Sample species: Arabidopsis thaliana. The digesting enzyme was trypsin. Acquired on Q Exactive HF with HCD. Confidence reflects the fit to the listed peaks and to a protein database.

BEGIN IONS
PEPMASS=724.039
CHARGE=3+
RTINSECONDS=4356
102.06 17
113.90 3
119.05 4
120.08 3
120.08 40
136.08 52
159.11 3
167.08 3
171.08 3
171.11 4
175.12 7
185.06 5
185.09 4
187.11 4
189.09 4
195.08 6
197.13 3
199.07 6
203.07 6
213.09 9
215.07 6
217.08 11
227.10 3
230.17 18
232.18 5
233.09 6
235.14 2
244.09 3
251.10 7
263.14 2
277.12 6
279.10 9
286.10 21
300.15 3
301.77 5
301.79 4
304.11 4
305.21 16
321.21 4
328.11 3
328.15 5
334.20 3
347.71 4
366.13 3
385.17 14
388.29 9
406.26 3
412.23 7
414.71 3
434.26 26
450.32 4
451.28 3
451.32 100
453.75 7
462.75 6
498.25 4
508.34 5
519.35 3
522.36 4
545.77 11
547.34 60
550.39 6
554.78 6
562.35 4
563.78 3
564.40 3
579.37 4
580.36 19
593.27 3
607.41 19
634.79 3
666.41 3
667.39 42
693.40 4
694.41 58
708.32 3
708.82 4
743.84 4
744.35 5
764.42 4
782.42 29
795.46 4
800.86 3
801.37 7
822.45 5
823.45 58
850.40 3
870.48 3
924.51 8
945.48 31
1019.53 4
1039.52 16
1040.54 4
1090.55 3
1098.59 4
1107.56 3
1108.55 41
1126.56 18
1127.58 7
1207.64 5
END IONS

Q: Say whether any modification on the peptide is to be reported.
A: Yes, the following: a TMTpro tag on the N-terminus and a TMTpro tag on K13.

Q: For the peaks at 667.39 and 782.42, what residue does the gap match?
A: A gap of 115.03 fits aspartate (D), residue mass 115.03.

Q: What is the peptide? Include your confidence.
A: [TMTpro]-ELFETDSVYDSEK[TMTpro], 99%

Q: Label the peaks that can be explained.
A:
mz,ion
102.06,immonium E
120.08,immonium F
136.08,immonium Y
159.11,internal-SV-CO
185.06,internal-DS-H2O
187.11,internal-SV
189.09,internal-TD-CO
199.07,internal-TD-H2O
203.07,internal-DS
217.08,internal-TD
235.14,internal-VY-CO
251.10,internal-YD-CO
263.14,internal-VY
277.12,internal-FE
279.10,internal-YD
286.10,internal-TDS-H2O
304.11,internal-TDS
305.21,whole tag
334.20,y3++
366.13,internal-YDS
406.26,a1
434.26,b1
451.32,y1
519.35,a2
547.34,b2
562.35,y2-H2O
580.36,y2
667.39,y3
694.41,b3
764.42,y4-H2O
782.42,y4
795.46,a4
823.45,b4
924.51,b5
945.48,y5
1039.52,b6
1108.55,b7-H2O
1126.56,b7

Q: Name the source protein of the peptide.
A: Chaperonin 60 subunit alpha 1, chloroplastic (CPN60A1, P21238), residues 396 to 408; the same sequence is also encoded elsewhere (other genes: 1).

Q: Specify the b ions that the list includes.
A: b1, b2, b3, b4, b5, b6 and b7.

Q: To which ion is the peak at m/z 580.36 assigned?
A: m/z 580.36: y2, the last 2 residues (EK), charge 1+.

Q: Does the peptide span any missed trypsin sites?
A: None.